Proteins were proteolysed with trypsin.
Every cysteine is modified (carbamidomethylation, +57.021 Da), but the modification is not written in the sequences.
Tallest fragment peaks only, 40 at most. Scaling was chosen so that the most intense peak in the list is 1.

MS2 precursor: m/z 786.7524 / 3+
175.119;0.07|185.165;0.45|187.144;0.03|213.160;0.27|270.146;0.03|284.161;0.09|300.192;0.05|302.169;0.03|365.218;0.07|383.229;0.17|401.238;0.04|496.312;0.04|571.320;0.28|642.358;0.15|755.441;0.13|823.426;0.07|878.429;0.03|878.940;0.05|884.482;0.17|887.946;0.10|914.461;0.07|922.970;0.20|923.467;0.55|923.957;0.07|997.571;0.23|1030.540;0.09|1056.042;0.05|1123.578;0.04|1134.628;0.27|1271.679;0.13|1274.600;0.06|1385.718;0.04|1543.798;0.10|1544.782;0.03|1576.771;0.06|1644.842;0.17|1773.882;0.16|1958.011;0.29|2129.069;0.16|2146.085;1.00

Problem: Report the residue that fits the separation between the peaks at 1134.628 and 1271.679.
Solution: The spacing of 137.051 matches histidine (H), whose residue mass is 137.059.

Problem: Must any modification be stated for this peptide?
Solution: No.

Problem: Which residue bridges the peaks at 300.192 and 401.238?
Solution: Measured gap 101.046 versus residue mass 101.048: a match to threonine (T).

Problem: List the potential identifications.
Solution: {"IVSTIAETSANHHLELAPGIER": "99%"}

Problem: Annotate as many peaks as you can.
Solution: y20+ 2146.085, a2+ 185.165, y18+ 1958.011, y5+ 571.320, y10+ 1134.628, b2+ 213.160, y9+ 997.571, y17++ 922.970, y8+ 884.482, b4-H2O+ 383.229, y15+ 1644.842, y16+ 1773.882, y20-NH3+ 2129.069, y6+ 642.358, y7+ 755.441, y11+ 1271.679, y14+ 1543.798, int. STI-H2O 284.161, y1+ 175.119, y17-NH3++ 914.461, y16-NH3++ 878.940, b3+ 300.192, y12+ 1385.718, b5-H2O+ 496.312, b4+ 401.238, int. STI 302.169

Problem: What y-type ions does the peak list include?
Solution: y1, y5, y6, y7, y8, y9, y10, y11, y12, y14, y15, y16, y17, y18 and y20.

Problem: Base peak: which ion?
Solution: For m/z 2146.085, the assignment is y20+: the last 20 residues (STIAETSANHHLELAPGIER), charge 1+.

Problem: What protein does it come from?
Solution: Rab GDP dissociation inhibitor (SMACR_01701, A0A8S9A132), residues 372 to 393.